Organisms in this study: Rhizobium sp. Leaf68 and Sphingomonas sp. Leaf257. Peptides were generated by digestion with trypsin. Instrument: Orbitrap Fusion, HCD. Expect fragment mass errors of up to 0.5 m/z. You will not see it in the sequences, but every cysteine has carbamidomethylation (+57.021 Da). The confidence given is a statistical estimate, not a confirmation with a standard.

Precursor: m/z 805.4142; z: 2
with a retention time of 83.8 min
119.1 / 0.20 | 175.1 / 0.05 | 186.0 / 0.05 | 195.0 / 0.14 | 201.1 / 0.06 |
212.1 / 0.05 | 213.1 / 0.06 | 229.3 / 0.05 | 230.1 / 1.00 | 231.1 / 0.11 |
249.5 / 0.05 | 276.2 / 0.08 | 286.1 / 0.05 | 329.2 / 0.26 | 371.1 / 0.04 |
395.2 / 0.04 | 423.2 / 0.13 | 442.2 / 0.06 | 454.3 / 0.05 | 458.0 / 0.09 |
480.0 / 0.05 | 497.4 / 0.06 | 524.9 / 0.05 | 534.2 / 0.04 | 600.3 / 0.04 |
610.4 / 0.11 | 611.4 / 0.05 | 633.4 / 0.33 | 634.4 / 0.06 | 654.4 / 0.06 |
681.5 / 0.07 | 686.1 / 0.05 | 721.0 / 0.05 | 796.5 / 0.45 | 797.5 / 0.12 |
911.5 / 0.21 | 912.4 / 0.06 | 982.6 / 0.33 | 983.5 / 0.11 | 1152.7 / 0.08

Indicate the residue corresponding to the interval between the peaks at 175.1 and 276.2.
That is a gap of 101.1, so it matches threonine (T) (residue mass 101.0).

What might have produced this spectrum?
1. TQVEGLADYPLFTR, 0.99

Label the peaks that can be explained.
175.1 y1, 212.1 b2-H2O, 213.1 b2-NH3, 230.1 b2, 276.2 y2, 329.2 b3, 423.2 y3, 600.3 a6, 610.4 b6-H2O, 633.4 y5, 634.4 y5+i, 681.5 b7-H2O, 911.5 y7, 912.4 y7+i, 982.6 y8, 983.5 y8+i, 1152.7 y10

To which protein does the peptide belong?
Bifunctional protein PutA (N4G62_15155, A0ABU5LTV6, Sphingomonas sanguinis), residues 346 to 359; it is shared, with other genes numbering 2.

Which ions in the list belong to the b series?
b2 and b3.

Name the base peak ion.
m/z 230.1 is b2: the first 2 residues (TQ), charge 1+.